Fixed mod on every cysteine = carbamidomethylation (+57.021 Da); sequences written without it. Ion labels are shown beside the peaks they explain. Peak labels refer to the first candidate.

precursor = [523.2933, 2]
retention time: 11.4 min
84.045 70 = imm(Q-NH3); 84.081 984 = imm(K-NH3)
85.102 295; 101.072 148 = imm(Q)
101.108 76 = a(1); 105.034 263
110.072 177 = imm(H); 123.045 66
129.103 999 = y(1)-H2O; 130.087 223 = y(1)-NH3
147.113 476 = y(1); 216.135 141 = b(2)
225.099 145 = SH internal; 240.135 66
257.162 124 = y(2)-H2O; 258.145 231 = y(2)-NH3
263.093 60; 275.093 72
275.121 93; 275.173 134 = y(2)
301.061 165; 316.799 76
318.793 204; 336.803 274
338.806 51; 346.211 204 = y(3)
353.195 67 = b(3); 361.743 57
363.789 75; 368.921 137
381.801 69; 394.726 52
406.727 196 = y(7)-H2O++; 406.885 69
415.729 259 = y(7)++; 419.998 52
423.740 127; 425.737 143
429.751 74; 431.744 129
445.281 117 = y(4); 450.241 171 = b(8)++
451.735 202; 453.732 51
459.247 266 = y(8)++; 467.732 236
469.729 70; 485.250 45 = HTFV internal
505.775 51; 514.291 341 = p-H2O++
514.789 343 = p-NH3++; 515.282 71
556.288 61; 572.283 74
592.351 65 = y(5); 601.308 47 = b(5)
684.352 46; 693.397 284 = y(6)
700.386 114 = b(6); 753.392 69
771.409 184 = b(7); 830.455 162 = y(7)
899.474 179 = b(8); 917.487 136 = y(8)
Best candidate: KSHTFVAQK
ID confidence: 99%
Mods: none; Formula: C47H76N14O13; Theoretical neutral mass: 1044.5716 Da; Mass error: +0.4 ppm; Share of listed intensity explained: 66%; Bonds covered: 8 of 8; From protein: 40S ribosomal protein S23, putative (Tc00.1047053504181.20, Q4DTQ1); Protein positions: 29-37; Observed mass: 1044.572 Da

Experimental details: Species listed for the study: Leishmania tarentolae and Trypanosoma cruzi strain CL Brener. Enzymatic digestion was performed using trypsin. Recorded on Q Exactive.